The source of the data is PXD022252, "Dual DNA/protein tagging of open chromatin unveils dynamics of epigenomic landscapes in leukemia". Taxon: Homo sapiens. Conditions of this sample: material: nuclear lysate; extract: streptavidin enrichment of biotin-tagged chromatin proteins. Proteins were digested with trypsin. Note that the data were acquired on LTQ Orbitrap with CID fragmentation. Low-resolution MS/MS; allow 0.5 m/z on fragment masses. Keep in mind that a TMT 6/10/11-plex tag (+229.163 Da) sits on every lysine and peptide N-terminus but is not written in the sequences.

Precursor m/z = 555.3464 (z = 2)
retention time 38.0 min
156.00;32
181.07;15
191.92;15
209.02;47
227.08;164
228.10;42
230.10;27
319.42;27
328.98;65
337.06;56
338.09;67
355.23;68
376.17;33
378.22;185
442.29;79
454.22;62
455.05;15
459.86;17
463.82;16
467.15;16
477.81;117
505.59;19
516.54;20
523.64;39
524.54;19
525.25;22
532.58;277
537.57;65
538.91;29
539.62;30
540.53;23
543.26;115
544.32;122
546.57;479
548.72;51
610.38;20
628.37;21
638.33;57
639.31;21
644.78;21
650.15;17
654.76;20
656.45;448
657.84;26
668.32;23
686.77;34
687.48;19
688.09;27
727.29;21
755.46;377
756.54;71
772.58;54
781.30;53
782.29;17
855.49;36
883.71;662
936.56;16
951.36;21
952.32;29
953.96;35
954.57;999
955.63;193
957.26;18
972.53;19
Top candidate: VLTIVQAH - confident, 99%
Monoisotopic mass: 1108.6807 Da; Explained intensity: 70%; Bonds covered: 6 of 7; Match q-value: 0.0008; Protein match: General transcription and DNA repair factor IIH helicase/translocase subunit XPB (ERCC3, P19447); Species: Homo sapiens; Measured neutral mass: 1108.678 Da; Specificity: one end was not made by the enzyme; Residues whose order the peaks leave open: V1-L2
Peak labels: {"y1": 156.00, "y2-H2O": 209.02, "y2": 227.08, "y3-H2O": 337.06, "y3-NH3": 338.09, "y3": 355.23, "b2": 442.29, "y4": 454.22, "y4 iso1": 455.05, "b3-H2O": 525.25, "b3": 543.26, "precursor-H2O++": 546.57, "b4-H2O": 638.33, "b4-H2O iso1": 639.31, "b4": 656.45, "y6": 668.32, "b5": 755.46, "b5 iso1": 756.54, "b6": 883.71, "b7-H2O": 936.56, "b7": 954.57, "b7 iso1": 955.63}